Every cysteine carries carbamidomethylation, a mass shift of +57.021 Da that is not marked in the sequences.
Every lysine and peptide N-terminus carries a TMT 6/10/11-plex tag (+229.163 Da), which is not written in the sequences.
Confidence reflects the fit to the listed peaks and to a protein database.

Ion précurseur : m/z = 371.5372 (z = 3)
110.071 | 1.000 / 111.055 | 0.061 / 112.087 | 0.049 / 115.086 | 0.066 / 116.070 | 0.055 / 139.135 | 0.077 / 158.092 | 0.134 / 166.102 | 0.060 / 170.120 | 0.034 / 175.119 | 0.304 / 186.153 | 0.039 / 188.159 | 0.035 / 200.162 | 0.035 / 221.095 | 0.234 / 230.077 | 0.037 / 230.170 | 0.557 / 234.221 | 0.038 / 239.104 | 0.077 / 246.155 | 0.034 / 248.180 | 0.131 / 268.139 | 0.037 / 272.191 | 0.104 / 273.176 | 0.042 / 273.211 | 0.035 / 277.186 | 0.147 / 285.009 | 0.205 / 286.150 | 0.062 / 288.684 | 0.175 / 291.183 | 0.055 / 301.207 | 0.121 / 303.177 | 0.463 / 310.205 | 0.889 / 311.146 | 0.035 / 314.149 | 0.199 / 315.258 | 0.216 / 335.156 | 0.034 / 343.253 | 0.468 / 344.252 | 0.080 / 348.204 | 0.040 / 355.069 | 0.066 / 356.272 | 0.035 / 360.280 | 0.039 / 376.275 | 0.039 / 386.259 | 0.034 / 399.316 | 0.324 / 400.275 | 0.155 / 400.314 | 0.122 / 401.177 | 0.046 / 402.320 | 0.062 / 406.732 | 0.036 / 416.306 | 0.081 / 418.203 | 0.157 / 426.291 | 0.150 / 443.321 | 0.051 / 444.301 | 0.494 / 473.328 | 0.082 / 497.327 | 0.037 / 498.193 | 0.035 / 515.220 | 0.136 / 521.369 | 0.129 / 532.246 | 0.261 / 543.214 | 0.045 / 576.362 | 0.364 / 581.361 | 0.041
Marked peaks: y1 +R (175.119) | y2 +A (246.155) | y3 +G (303.177) | y4 +D (418.203) | y5 +N (532.246) | y6²⁺ +H (335.156) | b1 +I (343.253) | b2 +T (444.301) | b3 +H (581.361) | b3²⁺ (291.183) | b4²⁺ +N (348.204) | y1-NH3 (158.092) | y3-NH3 (286.150) | y4-NH3 (401.177) | y5-NH3 (515.220) | b2-H2O (426.291) | a1 (315.258) | a2 (416.306) | int. ND (230.077) | immonium H (110.071) | immonium R-NH3 (112.087) | tag ion (230.170)
Possible peptides:
  ITHNDGAR (confidence 0.99)
Modified residues: only the fixed ones; Monoisotopic mass: 1111.5937 Da; Error: -3.5 ppm; Share of listed intensity explained: 51%; Bond coverage: 7 of 7; Source protein: Vacuolar protein sorting/targeting protein 10 (CTHT_0009300, G0S0A2); Protein positions: 1055-1062; Observed mass: 1111.590 Da; Residues the ladder does not order: none

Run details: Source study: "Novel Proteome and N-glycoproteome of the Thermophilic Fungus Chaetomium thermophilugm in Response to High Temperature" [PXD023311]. Sample source (organism): Thermochaetoides thermophila. The peptides result from digestion with trypsin. Precursors were fragmented using HCD; instrument: Q Exactive Plus.